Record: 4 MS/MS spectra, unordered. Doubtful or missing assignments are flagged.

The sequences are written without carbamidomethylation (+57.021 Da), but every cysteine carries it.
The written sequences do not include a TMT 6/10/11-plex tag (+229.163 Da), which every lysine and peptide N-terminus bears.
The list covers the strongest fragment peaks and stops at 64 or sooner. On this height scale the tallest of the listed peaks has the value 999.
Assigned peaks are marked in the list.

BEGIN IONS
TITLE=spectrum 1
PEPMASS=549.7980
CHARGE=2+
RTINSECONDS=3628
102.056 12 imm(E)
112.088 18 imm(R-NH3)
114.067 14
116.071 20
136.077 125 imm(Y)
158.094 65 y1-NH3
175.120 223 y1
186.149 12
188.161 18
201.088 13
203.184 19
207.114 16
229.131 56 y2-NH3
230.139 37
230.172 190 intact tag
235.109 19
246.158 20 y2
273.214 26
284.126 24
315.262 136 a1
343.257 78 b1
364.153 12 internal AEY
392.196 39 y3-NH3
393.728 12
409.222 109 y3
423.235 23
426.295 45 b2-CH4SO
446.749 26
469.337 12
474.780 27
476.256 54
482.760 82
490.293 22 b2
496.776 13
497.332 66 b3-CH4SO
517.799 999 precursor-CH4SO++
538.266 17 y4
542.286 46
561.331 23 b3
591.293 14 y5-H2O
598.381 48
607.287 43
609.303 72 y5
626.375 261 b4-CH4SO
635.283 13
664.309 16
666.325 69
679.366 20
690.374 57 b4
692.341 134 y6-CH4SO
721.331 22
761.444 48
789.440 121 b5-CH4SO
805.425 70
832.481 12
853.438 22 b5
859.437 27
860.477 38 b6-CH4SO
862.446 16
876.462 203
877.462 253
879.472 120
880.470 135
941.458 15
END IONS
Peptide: LM[Oxidation]AEYAR [confident, 99%]
Matched intensity: 64%

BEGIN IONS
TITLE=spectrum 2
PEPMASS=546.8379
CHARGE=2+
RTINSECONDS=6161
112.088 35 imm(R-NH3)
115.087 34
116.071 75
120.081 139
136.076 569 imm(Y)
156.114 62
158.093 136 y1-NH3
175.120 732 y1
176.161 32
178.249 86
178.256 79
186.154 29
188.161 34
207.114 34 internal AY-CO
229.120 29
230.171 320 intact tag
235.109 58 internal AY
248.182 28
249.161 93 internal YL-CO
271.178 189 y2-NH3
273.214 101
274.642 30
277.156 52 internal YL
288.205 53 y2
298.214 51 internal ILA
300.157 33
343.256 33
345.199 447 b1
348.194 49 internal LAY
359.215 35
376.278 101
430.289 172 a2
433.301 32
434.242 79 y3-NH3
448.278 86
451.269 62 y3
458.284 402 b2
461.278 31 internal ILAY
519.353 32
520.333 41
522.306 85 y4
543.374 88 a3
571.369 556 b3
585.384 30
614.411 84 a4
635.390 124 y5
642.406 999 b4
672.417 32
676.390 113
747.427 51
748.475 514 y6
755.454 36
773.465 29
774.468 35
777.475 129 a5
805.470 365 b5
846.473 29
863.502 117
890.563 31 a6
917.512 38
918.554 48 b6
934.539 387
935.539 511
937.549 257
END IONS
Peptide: DILAYLR [leaning, 75%] or DLLAYIR [doubtful, 25%]
I/L variants: identical fragment masses.

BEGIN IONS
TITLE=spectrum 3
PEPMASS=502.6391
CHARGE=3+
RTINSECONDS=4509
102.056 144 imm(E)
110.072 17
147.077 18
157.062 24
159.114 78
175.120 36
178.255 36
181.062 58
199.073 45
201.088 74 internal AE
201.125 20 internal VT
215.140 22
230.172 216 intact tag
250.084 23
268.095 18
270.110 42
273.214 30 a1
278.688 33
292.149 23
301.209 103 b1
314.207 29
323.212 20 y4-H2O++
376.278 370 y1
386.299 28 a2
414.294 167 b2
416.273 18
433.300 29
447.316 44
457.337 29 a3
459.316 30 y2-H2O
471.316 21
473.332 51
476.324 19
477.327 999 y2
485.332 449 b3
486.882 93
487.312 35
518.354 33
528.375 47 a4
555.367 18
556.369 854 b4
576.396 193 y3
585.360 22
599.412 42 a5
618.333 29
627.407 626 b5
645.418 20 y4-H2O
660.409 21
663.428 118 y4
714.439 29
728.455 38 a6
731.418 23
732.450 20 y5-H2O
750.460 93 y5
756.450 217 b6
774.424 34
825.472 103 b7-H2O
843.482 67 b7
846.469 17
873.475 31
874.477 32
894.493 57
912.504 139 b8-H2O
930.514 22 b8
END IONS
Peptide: ALAAAESSVTK [confident, 99%]
Matched intensity: 82%

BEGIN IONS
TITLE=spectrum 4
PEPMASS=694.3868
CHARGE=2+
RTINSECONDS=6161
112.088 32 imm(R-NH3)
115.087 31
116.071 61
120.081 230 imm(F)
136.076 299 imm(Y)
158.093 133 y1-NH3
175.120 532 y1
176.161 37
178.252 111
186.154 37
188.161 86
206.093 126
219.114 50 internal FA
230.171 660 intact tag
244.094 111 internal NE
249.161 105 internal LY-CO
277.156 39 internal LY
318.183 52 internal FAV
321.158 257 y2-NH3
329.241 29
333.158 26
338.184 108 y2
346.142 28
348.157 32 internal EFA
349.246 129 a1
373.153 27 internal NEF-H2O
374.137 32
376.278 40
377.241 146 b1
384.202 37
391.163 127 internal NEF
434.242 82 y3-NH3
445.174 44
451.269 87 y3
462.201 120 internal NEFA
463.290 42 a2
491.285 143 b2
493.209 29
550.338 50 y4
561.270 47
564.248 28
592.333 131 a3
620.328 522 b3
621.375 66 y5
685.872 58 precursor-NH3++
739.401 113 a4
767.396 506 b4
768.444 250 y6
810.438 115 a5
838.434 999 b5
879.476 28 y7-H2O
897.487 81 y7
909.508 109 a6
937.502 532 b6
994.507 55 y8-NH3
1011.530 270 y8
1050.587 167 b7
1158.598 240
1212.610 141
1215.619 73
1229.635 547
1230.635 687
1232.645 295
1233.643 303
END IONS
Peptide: FNEFAVLYR [confident, 99%]
Matched intensity: 71%

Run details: Organism of origin: Desulfitobacterium hafniense DCB-2. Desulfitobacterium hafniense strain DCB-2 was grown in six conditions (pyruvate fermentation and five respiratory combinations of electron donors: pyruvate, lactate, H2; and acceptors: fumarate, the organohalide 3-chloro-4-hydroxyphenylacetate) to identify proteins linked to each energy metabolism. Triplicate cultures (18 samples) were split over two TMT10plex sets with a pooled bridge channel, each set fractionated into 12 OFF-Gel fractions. Conditions of this sample: strain: DCB-2; material: cells; extract: OFF-Gel peptide fraction; fraction: 07. The digesting enzyme was trypsin. How were the spectra acquired? On Orbitrap Fusion Lumos, using HCD.